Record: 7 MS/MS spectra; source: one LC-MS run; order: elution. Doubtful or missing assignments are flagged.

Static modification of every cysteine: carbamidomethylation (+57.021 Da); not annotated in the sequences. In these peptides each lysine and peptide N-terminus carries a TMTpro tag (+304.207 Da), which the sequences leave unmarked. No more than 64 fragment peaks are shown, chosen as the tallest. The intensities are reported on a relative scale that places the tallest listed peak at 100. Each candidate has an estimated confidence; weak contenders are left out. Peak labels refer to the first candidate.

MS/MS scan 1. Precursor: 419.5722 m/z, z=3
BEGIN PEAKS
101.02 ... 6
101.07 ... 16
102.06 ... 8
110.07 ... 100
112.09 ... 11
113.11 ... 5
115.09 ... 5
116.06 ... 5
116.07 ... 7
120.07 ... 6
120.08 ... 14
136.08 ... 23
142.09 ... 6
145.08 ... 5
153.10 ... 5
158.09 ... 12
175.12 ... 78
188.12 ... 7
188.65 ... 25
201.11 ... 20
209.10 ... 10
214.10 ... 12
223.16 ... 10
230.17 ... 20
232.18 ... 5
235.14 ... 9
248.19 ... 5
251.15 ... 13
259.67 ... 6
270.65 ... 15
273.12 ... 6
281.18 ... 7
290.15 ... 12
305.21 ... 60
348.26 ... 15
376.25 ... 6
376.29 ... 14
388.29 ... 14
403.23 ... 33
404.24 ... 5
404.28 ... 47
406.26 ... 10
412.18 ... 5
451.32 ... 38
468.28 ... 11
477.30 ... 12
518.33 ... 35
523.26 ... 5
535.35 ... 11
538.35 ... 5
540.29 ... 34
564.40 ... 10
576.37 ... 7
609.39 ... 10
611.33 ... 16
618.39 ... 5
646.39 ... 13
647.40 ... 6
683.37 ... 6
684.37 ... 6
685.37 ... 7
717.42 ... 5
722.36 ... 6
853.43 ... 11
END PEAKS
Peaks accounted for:
175.12,y1 +R
290.15,y2 +D
403.23,y3 +L
540.29,y4 +H
270.65,y4(2+)
611.33,y5 +A
853.43,y7 +NQ
404.28,b1 +V
518.33,b2 +N
646.39,b3 +Q
717.42,b4 +A
158.09,y1-NH3
273.12,y2-NH3
523.26,y4-NH3
722.36,y6-NH3
376.29,a1
618.39,a3
209.10,int AH
223.16,int HL-CO
251.15,int HL
101.07,Q immonium
110.07,H immonium
112.09,R-NH3 immonium
305.21,cleaved tag
Call: VNQAHLDR
ID confidence: high, 99%
PTMs: only the fixed ones
Calculated monoisotopic mass: 1255.6958 Da
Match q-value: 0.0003

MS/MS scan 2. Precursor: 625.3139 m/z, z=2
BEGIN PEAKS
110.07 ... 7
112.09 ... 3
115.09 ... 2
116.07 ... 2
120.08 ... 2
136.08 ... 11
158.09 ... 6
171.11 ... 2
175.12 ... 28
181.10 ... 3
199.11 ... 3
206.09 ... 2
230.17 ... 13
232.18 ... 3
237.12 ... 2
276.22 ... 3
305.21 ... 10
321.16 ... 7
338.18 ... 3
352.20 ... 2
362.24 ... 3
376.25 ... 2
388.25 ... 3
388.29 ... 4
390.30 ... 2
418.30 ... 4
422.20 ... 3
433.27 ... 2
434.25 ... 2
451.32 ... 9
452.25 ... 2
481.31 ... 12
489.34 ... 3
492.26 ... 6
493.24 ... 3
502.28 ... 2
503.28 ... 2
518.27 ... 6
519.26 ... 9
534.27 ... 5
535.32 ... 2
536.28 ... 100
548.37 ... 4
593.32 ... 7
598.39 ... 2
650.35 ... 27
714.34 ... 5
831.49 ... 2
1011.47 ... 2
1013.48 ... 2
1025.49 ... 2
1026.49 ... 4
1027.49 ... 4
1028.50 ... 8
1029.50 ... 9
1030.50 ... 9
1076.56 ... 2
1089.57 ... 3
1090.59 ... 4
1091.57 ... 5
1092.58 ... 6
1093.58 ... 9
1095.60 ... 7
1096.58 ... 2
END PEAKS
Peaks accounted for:
175.12,y1 +R
338.18,y2 +Y
536.28,y4 +PT
452.25,b1 +M[Oxidation]
714.34,b3 +FD
158.09,y1-NH3
321.16,y2-NH3
422.20,y3-NH3
518.27,y4-H2O
519.26,y4-NH3
535.32,b2-CH4SO
650.35,b3-CH4SO
593.32,p-CH4SO(2+)
171.11,int PT-CO
181.10,int PT-H2O
199.11,int PT
112.09,R-NH3 immonium
120.08,F immonium
136.08,Y immonium
305.21,cleaved tag
Call: M[Oxidation]FDPTYR
ID confidence: fairly high, 90%
PTMs: oxidation on M1
Calculated monoisotopic mass: 1248.6133 Da
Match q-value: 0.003

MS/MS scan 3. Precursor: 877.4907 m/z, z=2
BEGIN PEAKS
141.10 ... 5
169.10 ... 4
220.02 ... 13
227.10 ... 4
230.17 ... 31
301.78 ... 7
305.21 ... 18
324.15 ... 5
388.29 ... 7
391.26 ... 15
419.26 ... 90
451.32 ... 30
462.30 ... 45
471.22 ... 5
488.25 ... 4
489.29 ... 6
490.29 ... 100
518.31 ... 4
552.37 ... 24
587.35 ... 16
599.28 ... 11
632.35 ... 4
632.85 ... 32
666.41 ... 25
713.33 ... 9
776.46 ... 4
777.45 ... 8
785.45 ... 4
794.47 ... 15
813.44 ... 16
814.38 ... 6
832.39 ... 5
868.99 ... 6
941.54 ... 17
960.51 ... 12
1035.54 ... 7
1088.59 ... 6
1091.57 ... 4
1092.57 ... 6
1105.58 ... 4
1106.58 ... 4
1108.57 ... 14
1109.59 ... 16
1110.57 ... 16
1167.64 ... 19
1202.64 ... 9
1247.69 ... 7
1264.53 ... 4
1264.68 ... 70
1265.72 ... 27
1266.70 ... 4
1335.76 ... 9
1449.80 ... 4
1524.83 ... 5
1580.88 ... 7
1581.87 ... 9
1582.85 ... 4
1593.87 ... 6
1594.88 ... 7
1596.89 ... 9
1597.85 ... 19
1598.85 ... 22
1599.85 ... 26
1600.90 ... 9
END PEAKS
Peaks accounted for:
451.32,y1 +K
552.37,y2 +T
666.41,y3 +N
794.47,y4 +Q
941.54,y5 +F
1167.64,y7 +PE
1264.68,y8 +P
632.85,y8(2+)
419.26,b1 +N
490.29,b2 +A
587.35,b3 +P
813.44,b5 +PE
960.51,b6 +F
776.46,y4-H2O
777.45,y4-NH3
391.26,a1
462.30,a2
785.45,a5
141.10,int AP-CO
169.10,int AP
227.10,int PE
324.15,int PPE
471.22,int PPEF
599.28,int PPEFQ
713.33,int PPEFQN
305.21,cleaved tag
Call: NAPPEFQNTK
ID confidence: high, 99%
PTMs: only the fixed ones
Calculated monoisotopic mass: 1752.9656 Da
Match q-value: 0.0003
Taxon: Arabidopsis thaliana

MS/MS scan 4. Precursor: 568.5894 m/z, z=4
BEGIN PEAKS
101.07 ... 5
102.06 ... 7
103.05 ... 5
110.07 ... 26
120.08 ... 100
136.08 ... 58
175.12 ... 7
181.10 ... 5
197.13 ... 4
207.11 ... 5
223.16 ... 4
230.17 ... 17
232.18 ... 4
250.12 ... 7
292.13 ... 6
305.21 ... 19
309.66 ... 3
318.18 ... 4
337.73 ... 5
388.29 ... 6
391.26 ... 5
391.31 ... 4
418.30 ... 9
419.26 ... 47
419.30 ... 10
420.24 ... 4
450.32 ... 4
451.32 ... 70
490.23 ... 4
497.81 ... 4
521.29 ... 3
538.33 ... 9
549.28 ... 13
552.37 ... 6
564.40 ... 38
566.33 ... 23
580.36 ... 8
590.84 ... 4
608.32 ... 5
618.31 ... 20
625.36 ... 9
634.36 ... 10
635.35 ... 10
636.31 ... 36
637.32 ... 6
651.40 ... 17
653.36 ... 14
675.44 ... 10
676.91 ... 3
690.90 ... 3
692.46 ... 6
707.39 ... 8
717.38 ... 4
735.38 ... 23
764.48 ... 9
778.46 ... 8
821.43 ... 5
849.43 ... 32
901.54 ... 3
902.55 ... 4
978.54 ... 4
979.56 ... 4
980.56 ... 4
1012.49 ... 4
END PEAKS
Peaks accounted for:
451.32,y1 +K
552.37,y2 +T
778.46,y4 +PE
497.81,b3(2+) +EQK
590.84,b5(2+) +GE
634.36,b6(2+) +S
690.90,b7(2+) +I
625.36,b6-H2O(2+)
101.07,Q immonium
102.06,E immonium
305.21,cleaved tag
Call: EQKGESIIPETK
ID confidence: fairly high, 90%
PTMs: only the fixed ones
Calculated monoisotopic mass: 2270.3303 Da
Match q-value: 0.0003

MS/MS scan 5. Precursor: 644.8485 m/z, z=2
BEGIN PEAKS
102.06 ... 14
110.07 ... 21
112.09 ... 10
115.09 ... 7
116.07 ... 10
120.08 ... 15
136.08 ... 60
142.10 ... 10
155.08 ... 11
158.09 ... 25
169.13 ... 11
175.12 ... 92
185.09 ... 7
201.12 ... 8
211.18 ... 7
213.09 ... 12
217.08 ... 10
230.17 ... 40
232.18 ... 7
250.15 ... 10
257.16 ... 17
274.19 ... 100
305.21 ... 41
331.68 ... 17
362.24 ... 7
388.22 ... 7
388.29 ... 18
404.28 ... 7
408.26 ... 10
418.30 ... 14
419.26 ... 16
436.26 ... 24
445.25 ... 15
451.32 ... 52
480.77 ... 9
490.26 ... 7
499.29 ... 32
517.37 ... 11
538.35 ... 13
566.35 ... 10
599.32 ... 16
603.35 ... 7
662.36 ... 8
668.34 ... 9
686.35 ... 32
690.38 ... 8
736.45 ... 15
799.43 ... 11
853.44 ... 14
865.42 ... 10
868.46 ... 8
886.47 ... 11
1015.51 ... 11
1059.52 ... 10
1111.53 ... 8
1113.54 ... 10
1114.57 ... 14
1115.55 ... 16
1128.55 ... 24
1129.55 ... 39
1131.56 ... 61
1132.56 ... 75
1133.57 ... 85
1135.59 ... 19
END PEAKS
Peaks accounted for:
175.12,y1 +R
274.19,y2 +V
490.26,y4 +SE
603.35,y5 +I
690.38,y6 +S
853.44,y7 +Y
436.26,b1 +M
599.32,b2 +Y
686.35,b3 +S
799.43,b4 +I
886.47,b5 +S
1015.51,b6 +E
158.09,y1-NH3
257.16,y2-NH3
668.34,b3-H2O
868.46,b5-H2O
408.26,a1
102.06,E immonium
112.09,R-NH3 immonium
136.08,Y immonium
305.21,cleaved tag
Call: MYSISEVR
ID confidence: high, 99%
PTMs: only the fixed ones
Calculated monoisotopic mass: 1287.6818 Da
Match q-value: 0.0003

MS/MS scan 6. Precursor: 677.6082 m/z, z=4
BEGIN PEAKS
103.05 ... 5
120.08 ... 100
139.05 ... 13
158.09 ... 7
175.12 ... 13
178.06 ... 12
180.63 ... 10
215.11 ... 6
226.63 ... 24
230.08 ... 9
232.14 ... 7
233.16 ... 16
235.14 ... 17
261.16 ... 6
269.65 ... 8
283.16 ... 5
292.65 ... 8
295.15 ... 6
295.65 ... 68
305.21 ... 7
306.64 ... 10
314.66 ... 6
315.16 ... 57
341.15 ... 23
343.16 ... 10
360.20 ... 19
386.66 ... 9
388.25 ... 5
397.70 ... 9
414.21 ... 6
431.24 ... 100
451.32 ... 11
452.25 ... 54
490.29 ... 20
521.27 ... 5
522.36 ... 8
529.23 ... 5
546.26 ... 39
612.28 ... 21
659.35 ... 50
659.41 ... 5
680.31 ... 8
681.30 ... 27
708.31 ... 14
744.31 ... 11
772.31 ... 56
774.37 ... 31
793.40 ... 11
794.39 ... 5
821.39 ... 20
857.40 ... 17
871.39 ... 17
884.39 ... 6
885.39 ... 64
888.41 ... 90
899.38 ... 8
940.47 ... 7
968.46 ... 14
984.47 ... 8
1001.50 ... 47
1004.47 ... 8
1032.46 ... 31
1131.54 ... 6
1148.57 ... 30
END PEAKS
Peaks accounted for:
451.32,y1 +K
522.36,y2 +A
659.41,y3 +H
490.29,b2 +AN
305.21,cleaved tag
Call: ANPEADDATEIAGNIVYHAK
ID confidence: low, 50%
Lower-ranked matches: M[Oxidation]ATATTTATAAFSGVVSVGTETRR picked at isotope +1, very low, 5%
Looks chimeric with: M[Oxidation]CCLFINDLDAGAGR (3+, m/z 678.32): y1 175.12, y2 232.14, y4 360.20, y5 431.24, y6 546.26, b2 612.28, y7 659.35, b3 772.31, y8 774.37, b4 885.39, y9 888.41, y10 1001.50, b5 1032.46, y11 1148.57

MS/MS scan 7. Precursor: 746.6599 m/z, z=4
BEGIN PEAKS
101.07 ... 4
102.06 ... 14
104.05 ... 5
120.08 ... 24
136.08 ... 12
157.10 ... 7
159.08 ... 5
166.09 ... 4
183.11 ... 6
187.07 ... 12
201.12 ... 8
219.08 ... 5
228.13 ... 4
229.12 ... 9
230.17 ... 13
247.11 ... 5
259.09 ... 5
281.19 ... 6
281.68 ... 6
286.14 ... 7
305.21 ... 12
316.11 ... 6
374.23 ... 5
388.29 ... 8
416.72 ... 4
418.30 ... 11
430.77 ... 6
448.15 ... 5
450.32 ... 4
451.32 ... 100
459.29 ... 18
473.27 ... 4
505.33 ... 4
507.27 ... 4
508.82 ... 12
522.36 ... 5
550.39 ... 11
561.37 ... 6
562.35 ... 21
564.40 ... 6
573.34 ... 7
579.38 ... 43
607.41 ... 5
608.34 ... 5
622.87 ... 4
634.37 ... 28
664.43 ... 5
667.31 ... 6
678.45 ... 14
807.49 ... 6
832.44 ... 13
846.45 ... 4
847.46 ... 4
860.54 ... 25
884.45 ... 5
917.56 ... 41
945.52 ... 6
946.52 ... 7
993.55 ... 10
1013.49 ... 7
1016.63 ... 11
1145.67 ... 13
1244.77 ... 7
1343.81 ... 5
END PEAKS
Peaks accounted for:
451.32,y1 +K
579.38,y2 +Q
678.45,y3 +V
807.49,y4 +E
993.55,y6 +GE
418.30,b1 +L
505.33,b2 +S
634.37,b3 +E
860.54,b5 +LL
917.56,b6 +G
1016.63,b7 +V
1145.67,b8 +E
1343.81,b10 +VV
561.37,y2-H2O
562.35,y2-NH3
281.68,y2-NH3(2+)
157.10,int GV
159.08,int GE-CO
183.11,int SI-H2O
187.07,int GE
201.12,int SI
219.08,int M[Oxidation]A
228.13,int VQ
229.12,int VE
247.11,int VM[Oxidation]
259.09,int EE
286.14,int GVE
316.11,int GEE
448.15,int M[Oxidation]AND
101.07,Q immonium
102.06,E immonium
104.05,M immonium
305.21,cleaved tag
Call: LSELLGVEVVM[Oxidation]ANDSIGEEVQK
ID confidence: high, 99%
PTMs: oxidation on M11
Calculated monoisotopic mass: 2982.6080 Da
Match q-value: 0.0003

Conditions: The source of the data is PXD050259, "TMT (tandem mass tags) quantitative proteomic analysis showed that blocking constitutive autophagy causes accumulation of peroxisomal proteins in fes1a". Sample source (organism): Arabidopsis thaliana. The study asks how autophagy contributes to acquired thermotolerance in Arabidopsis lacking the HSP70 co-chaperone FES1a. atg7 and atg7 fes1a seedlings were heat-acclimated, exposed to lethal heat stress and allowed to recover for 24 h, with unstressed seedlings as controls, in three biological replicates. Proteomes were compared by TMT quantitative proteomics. The peptides result from digestion with trypsin. Which instrument and fragmentation? Q Exactive HF and HCD.